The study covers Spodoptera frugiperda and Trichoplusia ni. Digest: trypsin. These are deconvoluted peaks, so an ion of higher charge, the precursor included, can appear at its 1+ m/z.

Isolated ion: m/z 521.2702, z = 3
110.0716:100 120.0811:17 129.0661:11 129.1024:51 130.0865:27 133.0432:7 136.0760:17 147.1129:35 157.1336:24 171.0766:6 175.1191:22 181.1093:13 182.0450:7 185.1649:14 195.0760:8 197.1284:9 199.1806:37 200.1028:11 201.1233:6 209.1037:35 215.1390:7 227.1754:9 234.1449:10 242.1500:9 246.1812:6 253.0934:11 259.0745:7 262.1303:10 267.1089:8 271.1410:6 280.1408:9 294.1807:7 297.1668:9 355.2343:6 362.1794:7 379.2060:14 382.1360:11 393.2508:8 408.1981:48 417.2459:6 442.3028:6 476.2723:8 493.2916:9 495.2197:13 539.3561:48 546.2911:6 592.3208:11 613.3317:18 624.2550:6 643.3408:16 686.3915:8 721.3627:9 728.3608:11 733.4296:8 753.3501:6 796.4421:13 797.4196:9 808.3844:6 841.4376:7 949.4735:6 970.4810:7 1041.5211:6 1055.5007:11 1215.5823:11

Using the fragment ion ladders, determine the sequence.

With m/z 521.2702 and charge 3+, the precursor has a neutral mass of 1560.789 Da.

For the y series, read from the C-terminus and start from water plus a proton (19.018):
y1 147.1129: +128.0951 = K
y2 234.1449: +87.0320 = S
y4 476.2723: +242.1274 = a gap that could be E + L/I, or K + N
y5 613.3317: +137.0594 = H
y6 728.3608: +115.0291 = D
y7 841.4376: +113.0768 = L/I
y8 970.4810: +129.0434 = E
y9 1041.5211: +71.0401 = A
Step from the last y ion to MH+: 520.27 = a gap, not read here

b ladder, read from the N-terminal end, beginning with a proton (1.007):
b2 209.1037: +208.0964 = a gap that could be A + H
b3 280.1408: +71.0371 = A
b4 408.1981: +128.0573 = Q
b6 592.3208: +184.1227 = a gap that could be A + L/I
b7 721.3627: +129.0419 = E
b9 949.4735: +228.1108 = a gap that could be D + L/I, or E + V, or M + P
b11 1215.5823: +266.1088 = a gap that could be E + H
Interval from the last b ion to the full peptide (MH+ less H2O): 328.20 = a gap, not read here

The complement of y 1041.5211 lies 113.08 from b 408.1981: L/I
The complement of y 476.2723 lies 129.05 from b 1215.5823: E
The complement of y 234.1449 lies 113.08 from b 1215.5823: L/I

These steps get as far as (208.0964 Da)AQLAELDHELSK, leaving the gaps open. Leu and Ile weigh the same, so both are written L.

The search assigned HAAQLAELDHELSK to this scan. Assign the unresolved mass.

HA accounts for the 208.0964 gap (calc. 208.096).
Calculated mass 1560.790 Da; observed 1560.789 Da.

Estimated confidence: secure, 99%
Fragment assignments:
147.1129 → y1 +K
234.1449 → y2 +S
476.2723 → y4 +EL
613.3317 → y5 +H
728.3608 → y6 +D
841.4376 → y7 +L
970.4810 → y8 +E
1041.5211 → y9 +A
209.1037 → b2 +HA
280.1408 → b3 +A
408.1981 → b4 +Q
592.3208 → b6 +LA
721.3627 → b7 +E
949.4735 → b9 +LD
1215.5823 → b11 +HE
129.1024 → y1-H2O
130.0865 → y1-NH3
262.1303 → b3-H2O
181.1093 → a2
200.1028 → internal AQ
201.1233 → internal LS
242.1500 → internal QL
253.0934 → internal DH
267.1089 → internal HE
271.1410 → internal AAQ
382.1360 → internal DHE
495.2197 → internal ELDH
110.0716 → immonium H